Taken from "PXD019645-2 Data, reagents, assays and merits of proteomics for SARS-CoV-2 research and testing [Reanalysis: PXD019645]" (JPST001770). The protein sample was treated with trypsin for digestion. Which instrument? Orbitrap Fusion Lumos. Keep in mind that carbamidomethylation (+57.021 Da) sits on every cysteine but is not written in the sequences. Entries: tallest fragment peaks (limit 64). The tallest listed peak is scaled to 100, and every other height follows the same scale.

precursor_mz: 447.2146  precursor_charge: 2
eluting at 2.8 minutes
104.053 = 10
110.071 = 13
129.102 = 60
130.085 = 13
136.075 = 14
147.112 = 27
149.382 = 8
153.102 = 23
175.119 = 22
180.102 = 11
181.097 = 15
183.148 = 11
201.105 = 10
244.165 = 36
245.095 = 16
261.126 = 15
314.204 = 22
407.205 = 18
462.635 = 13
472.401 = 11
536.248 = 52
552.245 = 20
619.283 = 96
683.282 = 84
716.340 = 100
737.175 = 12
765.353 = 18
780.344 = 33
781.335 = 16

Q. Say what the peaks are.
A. {"imm. M": 104.05, "y1": 175.12, "a2": 183.15, "y3": 407.21, "y4": 536.25, "y5-CH4SO": 619.28, "y5": 683.28, "y6-CH4SO": 716.34, "y6": 780.34}

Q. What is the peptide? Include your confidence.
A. IPM(+15.99)EMTR - 95%